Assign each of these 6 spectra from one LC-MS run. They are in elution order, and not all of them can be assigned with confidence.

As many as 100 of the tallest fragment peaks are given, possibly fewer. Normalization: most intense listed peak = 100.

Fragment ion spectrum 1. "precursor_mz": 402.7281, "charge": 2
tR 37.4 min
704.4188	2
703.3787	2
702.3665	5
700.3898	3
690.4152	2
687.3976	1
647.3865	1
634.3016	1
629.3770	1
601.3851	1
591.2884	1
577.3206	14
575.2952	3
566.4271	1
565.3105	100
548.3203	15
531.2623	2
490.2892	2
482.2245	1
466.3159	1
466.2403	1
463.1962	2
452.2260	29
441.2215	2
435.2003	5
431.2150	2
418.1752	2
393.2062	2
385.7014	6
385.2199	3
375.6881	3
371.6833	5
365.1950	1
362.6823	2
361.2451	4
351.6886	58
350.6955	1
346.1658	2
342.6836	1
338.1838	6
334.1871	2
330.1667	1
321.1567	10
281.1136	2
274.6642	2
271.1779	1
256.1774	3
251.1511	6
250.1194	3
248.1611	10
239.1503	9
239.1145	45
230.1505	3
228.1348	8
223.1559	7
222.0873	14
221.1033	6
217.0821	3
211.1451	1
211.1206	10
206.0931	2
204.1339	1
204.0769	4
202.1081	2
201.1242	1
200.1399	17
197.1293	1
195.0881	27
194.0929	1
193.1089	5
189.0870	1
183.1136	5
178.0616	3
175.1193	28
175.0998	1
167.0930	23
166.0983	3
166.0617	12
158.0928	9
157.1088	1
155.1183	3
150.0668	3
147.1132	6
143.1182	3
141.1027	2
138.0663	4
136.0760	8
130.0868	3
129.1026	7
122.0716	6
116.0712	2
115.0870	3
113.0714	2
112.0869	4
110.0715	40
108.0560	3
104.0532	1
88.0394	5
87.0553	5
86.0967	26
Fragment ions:
147.1132: y1 +K
248.1611: y2 +T
361.2451: y3 +I
490.2892: y4 +E
577.3206: y5 +S
228.1348: b2 +NL
129.1026: y1-H2O
130.0868: y1-NH3
230.1505: y2-H2O
87.0553: a1
200.1399: a2
86.0967: imm. L/I
Leading candidate: NLSEITK (prob. 0.85)
Precursor error: +3.4 ppm; Bond coverage: 5 of 6; Observed mass: 803.442 Da

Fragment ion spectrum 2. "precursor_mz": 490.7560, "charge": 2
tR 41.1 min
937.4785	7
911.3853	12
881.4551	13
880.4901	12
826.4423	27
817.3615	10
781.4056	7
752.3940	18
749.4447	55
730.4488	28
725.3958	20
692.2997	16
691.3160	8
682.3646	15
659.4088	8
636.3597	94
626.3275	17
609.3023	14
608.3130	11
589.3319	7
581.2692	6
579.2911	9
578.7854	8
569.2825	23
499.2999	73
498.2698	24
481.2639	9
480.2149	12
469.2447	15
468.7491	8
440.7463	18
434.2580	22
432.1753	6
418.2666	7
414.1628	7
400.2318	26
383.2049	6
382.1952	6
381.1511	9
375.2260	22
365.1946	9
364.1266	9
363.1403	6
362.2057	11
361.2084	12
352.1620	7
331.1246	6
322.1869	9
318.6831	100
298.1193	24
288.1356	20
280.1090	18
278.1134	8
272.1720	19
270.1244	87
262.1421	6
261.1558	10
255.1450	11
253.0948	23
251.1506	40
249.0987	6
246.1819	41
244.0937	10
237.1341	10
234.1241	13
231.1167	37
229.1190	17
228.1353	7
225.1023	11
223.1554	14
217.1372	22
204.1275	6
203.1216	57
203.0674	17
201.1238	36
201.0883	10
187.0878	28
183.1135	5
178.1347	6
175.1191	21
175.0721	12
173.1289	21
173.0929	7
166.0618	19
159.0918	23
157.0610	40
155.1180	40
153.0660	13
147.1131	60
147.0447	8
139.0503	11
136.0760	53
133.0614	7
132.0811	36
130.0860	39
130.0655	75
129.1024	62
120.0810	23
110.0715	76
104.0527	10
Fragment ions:
147.1131: y1 +K
261.1558: y2 +N
362.2057: y3 +T
589.3319: y5 +NL
752.3940: y6 +Y
229.1190: b2 +VE
129.1024: y1-H2O
130.0860: y1-NH3
201.1238: a2
136.0760: imm. Y
Leading candidate: VEYNLTNK (prob. 0.75)
Observed mass: 979.497 Da
Another precursor seems to contribute: EWSDQTVQHDVK, 3+, precursor 491.23. Ions: y2 246.1819, y3 361.2084, y4 498.2698, y5 626.3275, y6 725.3958, y7 826.4423

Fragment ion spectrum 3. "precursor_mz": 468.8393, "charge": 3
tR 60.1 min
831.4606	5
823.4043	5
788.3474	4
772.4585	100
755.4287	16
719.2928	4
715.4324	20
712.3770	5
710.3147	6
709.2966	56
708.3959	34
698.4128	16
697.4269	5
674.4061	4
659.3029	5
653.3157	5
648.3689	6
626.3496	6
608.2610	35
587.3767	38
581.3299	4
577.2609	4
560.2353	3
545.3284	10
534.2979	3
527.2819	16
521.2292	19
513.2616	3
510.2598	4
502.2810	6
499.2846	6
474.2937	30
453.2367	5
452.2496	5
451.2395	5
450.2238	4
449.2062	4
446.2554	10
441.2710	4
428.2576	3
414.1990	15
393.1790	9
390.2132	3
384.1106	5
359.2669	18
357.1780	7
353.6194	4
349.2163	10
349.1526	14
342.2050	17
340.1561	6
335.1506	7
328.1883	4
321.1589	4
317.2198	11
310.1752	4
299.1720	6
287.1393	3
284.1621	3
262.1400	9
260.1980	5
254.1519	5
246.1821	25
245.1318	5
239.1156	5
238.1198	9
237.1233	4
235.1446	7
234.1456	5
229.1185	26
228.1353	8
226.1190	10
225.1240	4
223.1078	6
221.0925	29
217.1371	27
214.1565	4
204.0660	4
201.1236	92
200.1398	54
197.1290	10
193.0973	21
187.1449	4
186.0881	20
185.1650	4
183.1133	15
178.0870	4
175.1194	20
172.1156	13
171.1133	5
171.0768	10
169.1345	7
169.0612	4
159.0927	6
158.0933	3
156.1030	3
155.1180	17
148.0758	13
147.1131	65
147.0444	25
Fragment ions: nothing assigned
Leading candidate: none found
Observed mass: 1403.496 Da

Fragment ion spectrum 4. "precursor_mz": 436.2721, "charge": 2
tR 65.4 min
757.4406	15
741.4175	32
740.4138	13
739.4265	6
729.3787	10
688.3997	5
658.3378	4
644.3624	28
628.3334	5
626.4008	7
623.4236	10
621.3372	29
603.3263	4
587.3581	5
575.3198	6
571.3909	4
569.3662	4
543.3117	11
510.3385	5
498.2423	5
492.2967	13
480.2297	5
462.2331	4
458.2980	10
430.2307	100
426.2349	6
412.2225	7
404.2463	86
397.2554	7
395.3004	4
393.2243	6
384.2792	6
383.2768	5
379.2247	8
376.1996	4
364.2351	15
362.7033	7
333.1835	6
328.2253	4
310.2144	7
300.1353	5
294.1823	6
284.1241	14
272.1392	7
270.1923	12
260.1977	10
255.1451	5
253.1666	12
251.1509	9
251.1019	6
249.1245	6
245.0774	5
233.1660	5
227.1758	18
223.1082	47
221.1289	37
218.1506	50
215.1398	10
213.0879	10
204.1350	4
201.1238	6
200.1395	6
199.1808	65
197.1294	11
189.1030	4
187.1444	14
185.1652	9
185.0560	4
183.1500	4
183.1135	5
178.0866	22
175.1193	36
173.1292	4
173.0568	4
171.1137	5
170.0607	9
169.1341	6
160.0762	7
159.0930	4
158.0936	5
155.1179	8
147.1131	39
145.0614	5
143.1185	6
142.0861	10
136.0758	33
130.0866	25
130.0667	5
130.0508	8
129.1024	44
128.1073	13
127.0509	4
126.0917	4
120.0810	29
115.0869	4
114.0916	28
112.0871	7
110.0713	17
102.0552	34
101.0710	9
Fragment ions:
147.1131: y1 +K
218.1506: y2 +A
333.1835: y3 +D
430.2307: y4 +P
543.3117: y5 +I
644.3624: y6 +T
757.4406: y7 +L
379.2247: y7(2+)
227.1758: b2 +LL
328.2253: b3 +T
129.1024: y1-H2O
130.0866: y1-NH3
200.1395: y2-H2O
201.1238: y2-NH3
412.2225: y4-H2O
739.4265: y7-H2O
740.4138: y7-NH3
310.2144: b3-H2O
199.1808: a2
284.1241: internal-PDA
741.4175: y7-NH3 13C
Leading candidate: LLTIPDAK as its M+1 isotope (prob. 0.90)
Bond coverage: 7 of 7; Observed mass: 870.530 Da (M+1 peak)

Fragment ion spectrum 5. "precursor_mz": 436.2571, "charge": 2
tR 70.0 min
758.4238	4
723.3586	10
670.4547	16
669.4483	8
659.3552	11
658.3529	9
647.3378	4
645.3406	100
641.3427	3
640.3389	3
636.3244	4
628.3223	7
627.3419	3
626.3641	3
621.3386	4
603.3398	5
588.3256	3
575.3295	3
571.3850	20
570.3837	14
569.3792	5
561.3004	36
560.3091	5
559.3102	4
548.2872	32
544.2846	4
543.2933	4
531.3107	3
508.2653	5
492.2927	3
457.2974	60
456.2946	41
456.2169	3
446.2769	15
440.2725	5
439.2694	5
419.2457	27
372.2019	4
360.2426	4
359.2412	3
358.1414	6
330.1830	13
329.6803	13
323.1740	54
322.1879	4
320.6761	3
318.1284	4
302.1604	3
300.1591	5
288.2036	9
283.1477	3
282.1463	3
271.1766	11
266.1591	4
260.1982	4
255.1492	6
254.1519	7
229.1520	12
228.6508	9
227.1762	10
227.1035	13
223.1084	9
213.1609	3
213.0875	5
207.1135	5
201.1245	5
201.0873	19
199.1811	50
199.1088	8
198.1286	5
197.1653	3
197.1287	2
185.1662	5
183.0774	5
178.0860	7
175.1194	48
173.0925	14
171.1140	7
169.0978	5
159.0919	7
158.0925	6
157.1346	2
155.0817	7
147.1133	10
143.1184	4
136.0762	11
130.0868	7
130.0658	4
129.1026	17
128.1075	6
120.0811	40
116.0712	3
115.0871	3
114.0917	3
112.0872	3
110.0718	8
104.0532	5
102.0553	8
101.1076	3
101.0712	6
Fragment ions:
175.1194: y1 +R
288.2036: y2 +I
419.2457: y3 +M
548.2872: y4 +E
645.3406: y5 +P
323.1740: y5(2+)
758.4238: y6 +L
227.1762: b2 +IL
158.0925: y1-NH3
271.1766: y2-NH3
199.1811: a2
358.1414: internal-PEM
102.0553: imm. E
104.0532: imm. M
112.0872: imm. R-NH3
Leading candidate: ILPEMIR (prob. 0.95)
Precursor error: -0.1 ppm; Bond coverage: 6 of 6; Observed mass: 870.500 Da

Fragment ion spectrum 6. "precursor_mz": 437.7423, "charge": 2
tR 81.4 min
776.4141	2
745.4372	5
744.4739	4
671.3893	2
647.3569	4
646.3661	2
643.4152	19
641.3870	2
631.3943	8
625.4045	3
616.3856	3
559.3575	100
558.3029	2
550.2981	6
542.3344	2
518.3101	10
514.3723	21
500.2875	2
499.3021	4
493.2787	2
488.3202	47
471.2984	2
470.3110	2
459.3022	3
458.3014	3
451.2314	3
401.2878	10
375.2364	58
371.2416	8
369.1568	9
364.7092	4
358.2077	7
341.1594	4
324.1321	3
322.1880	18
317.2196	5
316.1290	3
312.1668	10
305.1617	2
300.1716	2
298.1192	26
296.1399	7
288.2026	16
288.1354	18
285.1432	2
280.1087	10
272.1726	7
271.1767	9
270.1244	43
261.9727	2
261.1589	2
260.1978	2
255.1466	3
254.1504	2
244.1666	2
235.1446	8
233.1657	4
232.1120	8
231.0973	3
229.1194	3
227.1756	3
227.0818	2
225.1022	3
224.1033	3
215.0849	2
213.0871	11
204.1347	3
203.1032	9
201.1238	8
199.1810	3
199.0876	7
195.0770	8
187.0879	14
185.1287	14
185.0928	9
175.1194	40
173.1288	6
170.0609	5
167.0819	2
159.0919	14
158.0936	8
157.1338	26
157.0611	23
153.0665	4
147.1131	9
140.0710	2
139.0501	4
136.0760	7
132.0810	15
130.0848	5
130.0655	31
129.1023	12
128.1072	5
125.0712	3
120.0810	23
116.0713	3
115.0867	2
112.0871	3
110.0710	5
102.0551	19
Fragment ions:
175.1194: y1 +R
288.2026: y2 +L
375.2364: y3 +S
488.3202: y4 +L
559.3575: y5 +A
745.4372: y6 +W
316.1290: b2 +EW
158.0936: y1-NH3
271.1767: y2-NH3
358.2077: y3-NH3
470.3110: y4-H2O
471.2984: y4-NH3
542.3344: y5-NH3
364.7092: y6-NH3(2+)
298.1192: b2-H2O
369.1568: b3-H2O
102.0551: a1
288.1354: a2
157.1338: internal-AL-CO
173.1288: internal-LS-CO
185.1287: internal-AL
201.1238: internal-LS
112.0871: imm. R-NH3
159.0919: imm. W
Leading candidate: EWALSLR (prob. 0.98)
Precursor error: -0.9 ppm; Bond coverage: 6 of 6; Observed mass: 873.470 Da

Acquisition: Origin (species): Bombyx mori. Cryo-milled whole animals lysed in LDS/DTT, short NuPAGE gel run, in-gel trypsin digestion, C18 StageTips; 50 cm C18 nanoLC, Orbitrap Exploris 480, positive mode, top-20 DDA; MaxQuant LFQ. Sample conditions: material: whole animal; time: pupa, day 3 post-pupation; stage: pupa. Proteolysis: trypsin. Measured on Orbitrap Exploris 480 (HCD).